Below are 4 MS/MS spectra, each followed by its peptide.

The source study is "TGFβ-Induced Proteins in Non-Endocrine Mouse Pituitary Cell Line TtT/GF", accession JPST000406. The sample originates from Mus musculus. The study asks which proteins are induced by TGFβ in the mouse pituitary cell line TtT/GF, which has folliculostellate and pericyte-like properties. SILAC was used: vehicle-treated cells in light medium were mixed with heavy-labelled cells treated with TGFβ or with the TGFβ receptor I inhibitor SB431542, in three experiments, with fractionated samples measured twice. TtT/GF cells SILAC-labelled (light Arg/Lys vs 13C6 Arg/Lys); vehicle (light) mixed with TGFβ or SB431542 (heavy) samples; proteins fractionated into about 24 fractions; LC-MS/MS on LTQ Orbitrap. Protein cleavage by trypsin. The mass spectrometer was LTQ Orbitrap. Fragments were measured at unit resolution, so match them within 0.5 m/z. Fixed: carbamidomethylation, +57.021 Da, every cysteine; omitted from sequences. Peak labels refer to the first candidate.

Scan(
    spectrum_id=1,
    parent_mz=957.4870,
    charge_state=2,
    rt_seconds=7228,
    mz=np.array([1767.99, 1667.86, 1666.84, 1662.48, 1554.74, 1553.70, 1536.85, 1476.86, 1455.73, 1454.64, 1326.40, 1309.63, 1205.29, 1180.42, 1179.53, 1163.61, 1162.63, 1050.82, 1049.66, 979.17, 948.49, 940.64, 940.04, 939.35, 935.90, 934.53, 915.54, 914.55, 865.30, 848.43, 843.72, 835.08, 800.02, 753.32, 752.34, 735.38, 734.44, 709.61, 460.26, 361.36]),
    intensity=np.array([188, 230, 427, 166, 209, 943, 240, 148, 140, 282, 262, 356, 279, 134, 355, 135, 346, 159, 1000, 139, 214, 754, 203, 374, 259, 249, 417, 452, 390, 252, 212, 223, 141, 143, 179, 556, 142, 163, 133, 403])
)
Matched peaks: y3 +LTK 361.36, y4 +V 460.26, y6 +FQ 735.38, y7 +I 848.43, y9 +SN 1049.66, y10 +L 1162.63, y11 +F 1309.63, y13++ +CE 800.02, y14++ +S 843.72, b6 752.34, b7 +L 865.30, b10 +SNI 1179.53, b11 +F 1326.40, b12 +Q 1454.64, b13 +V 1553.70, b14 +L 1666.84, b15 +T 1767.99, b6-H2O 734.44, b8-H2O 934.53, b13-NH3 1536.85, parent-H2O++ 948.49, y9 M+1 1050.82, y10 M+1 1163.61, b10 M+1 1180.42, b12 M+1 1455.73, b13 M+1 1554.74, b14 M+1 1667.86
Leading candidate: DISCEFLSNIFQVLTK
Match confidence: firm, 99%
Intensity explained: 69%
Observed mass: 1912.959 Da

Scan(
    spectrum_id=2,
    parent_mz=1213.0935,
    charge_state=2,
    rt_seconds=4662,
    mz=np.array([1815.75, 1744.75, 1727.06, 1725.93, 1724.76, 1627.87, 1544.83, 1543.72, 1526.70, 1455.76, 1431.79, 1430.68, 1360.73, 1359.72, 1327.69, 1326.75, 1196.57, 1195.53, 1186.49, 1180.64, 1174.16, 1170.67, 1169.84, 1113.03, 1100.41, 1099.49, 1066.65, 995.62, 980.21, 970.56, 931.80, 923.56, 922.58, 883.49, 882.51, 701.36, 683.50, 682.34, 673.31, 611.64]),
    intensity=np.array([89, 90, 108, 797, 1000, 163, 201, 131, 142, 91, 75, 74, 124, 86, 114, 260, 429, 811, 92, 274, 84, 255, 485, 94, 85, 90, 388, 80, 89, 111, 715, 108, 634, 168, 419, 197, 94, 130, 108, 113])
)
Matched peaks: y6 682.34, y8 +SL 882.51, y9 +I 995.62, y10 +A 1066.65, y11 +E 1195.53, y12 +M 1326.75, y13 +E 1455.76, y14 +A 1526.70, y15 +T 1627.87, y16 +P 1724.76, y17++ +H 931.80, y20++ +FTD 1113.03, b6 701.36, b9 +PTA 970.56, b10 +E 1099.49, b12 +ME 1359.72, b13 +A 1430.68, b14 +I 1543.72, y17-H2O++ 922.58, y18-H2O++ 980.21, a6 673.31, y8 M+1 883.49, y11 M+1 1196.57, y12 M+1 1327.69, b13 M+1 1431.79, y16 M+1 1725.93
Leading candidate: LSFTDHPTAEMEAISLAALHDR
Match confidence: firm, 99%
Intensity explained: 77%
Observed mass: 2424.172 Da

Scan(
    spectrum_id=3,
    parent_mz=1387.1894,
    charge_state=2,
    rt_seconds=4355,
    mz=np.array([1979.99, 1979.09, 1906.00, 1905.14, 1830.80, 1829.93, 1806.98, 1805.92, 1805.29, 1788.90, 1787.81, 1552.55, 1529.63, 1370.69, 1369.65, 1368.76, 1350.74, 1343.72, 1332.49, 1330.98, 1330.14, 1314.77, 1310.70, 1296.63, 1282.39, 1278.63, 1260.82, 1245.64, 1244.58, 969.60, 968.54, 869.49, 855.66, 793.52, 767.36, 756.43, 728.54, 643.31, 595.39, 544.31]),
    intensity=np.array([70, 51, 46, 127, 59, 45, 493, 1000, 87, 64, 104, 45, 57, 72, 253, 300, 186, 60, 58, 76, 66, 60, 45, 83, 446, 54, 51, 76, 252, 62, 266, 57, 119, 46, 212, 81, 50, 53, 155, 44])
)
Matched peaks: y4 595.39, y6 +GD 767.36, y10 1244.58, y15 1805.92, y22++ 1282.39, b7 756.43, b8 +L 869.49, b9 +V 968.54, y15-H2O 1787.81, a7 728.54, a18 1979.09, b9 M+1 969.60, y10 M+1 1245.64, y15 M+1 1806.98
Leading candidate: LPPGEYVLVPSTFEPHKDGDFCIR
Match confidence: good, 90%
Intensity explained: 60%
Observed mass: 2772.364 Da

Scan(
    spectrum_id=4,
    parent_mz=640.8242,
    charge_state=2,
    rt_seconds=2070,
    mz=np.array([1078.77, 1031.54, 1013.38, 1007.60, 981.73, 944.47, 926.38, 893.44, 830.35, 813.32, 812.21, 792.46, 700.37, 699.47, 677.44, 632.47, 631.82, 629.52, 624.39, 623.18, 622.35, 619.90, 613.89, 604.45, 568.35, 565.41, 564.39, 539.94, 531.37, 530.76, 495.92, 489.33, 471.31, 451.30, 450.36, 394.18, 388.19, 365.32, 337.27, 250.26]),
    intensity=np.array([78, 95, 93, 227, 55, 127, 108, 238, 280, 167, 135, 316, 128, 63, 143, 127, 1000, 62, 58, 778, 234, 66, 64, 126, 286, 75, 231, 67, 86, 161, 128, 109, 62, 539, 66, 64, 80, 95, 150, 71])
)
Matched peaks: y4 489.33, b4 451.30, b5 +L 564.39, b7 +PM 792.46, y4-H2O 471.31, y6-H2O 699.47, y6-NH3 700.37, parent-H2O++ 631.82, b5 M+1 565.41
Leading candidate: EHSPLPMRADK
Match confidence: good, 90%
Intensity explained: 36%
Observed mass: 1279.634 Da